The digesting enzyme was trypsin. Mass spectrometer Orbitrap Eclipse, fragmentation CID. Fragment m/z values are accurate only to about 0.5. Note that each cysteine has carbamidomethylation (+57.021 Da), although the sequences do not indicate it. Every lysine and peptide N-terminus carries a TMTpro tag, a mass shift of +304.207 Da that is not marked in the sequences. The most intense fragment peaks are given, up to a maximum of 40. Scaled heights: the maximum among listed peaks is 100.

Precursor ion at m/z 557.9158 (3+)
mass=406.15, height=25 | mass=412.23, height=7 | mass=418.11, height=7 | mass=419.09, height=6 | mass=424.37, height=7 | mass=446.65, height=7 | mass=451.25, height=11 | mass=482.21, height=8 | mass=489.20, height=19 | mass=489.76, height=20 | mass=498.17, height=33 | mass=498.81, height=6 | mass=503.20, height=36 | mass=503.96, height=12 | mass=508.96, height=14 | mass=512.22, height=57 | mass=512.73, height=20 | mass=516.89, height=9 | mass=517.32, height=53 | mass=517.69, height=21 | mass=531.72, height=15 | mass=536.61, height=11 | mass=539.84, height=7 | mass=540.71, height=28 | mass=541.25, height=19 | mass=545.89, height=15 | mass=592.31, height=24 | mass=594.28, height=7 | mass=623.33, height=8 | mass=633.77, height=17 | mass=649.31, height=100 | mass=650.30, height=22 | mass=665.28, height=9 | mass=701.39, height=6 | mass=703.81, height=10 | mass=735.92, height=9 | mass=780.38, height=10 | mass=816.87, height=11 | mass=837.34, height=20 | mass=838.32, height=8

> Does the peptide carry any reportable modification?
None to report.

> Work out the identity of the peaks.
406.15 y3+ +CAR, 592.31 y4+ +W, 649.31 y5+ +G, 418.11 y6++ +W, 446.65 y7++ +G, 539.84 y9++ +AD, 594.28 b2+ +EC, 665.28 b3+ +A, 780.38 b4+ +D, 837.34 b5+ +G, 512.22 b6++ +W, 540.71 b7++ +G, 633.77 b8++ +W, 503.20 b6-H2O++, 650.30 y5+ iso1, 838.32 b5+ iso1

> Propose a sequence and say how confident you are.
ECADGWGWCAR
Reliability: high, 99%

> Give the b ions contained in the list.
b2, b3, b4, b5, b6, b7 and b8.

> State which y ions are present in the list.
y3, y4, y5, y6, y7 and y9.

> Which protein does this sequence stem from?
Serine phosphatase RsbU, regulator of sigma subunit (KY5_4230, A0A291QCE5), residues 106 to 116.